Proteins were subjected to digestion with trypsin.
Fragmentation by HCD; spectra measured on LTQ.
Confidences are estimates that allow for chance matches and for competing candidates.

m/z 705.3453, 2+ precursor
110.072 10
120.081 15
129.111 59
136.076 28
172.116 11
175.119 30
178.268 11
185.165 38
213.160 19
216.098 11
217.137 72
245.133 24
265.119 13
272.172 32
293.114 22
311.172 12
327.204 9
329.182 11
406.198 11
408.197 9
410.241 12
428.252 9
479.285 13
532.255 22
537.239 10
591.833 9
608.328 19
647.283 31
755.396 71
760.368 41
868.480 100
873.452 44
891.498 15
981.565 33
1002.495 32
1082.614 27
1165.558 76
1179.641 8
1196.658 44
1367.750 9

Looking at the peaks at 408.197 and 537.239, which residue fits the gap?
The interval measures 129.042 and matches glutamate (E), residue mass 129.043.

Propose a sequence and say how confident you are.
MIYELLDMEPR (99%)

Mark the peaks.
175.119  y1
272.172  y2
532.255  y4
647.283  y5
760.368  y6
873.452  y7
1002.495  y8
1165.558  y9
245.133  b2
408.197  b3
537.239  b4
217.137  a2
265.119  internal YE-CO
293.114  internal YE
406.198  internal IYE
136.076  imm. Y

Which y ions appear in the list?
y1, y2, y4, y5, y6, y7, y8 and y9.